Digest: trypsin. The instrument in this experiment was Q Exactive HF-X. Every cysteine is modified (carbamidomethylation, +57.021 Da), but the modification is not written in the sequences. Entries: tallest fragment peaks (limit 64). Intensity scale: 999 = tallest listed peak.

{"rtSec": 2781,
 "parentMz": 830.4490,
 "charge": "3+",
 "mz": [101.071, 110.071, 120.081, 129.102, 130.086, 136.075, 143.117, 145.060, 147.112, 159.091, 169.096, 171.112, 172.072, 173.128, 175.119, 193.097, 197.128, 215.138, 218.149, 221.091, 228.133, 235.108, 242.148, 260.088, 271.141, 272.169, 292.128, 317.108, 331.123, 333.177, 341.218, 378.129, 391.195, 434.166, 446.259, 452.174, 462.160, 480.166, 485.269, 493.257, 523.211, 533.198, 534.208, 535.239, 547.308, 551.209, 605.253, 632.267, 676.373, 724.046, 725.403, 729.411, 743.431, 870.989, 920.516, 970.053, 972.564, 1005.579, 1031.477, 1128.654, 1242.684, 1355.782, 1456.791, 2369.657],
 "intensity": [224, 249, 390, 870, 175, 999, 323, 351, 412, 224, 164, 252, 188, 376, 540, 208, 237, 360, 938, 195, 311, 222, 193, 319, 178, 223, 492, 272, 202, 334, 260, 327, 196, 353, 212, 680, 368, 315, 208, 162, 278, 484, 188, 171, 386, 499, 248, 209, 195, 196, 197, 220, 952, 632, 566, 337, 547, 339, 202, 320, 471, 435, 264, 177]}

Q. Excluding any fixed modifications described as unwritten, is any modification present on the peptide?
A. No, none.

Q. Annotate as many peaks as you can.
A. 129.10 (y1-H2O), 130.09 (y1-NH3), 136.08 (Y immonium), 143.12 (internal-AV-CO), 145.06 (b2), 147.11 (y1), 171.11 (internal-AV), 172.07 (internal-GN), 193.10 (internal-GY-CO), 197.13 (internal-PV), 215.14 (internal-LT), 218.15 (y2), 221.09 (internal-GY), 228.13 (internal-NL), 235.11 (internal-YA), 260.09 (b3), 271.14 (internal-VGN), 292.13 (internal-GYA), 317.11 (b4), 333.18 (y3), 391.20 (internal-GYAV), 446.26 (y4), 452.17 (a5), 462.16 (b5-H2O), 480.17 (b5), 523.21 (a6), 533.20 (b6-H2O), 547.31 (y5), 551.21 (b6), 632.27 (b7-H2O), 743.43 (y7), 870.99 (y17²⁺), 920.52 (y18²⁺), 970.05 (y19²⁺), 972.56 (y9), 1005.58 (y20²⁺), 1128.65 (y11), 1242.68 (y12), 1355.78 (y13)

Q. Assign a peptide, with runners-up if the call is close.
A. SGDGYAVVGNLTLNGVTKPVTLDAK
Posterior probability: 0.99

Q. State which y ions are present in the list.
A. y1, y2, y3, y4, y5, y7, y9, y11, y12, y13, y17, y18, y19 and y20.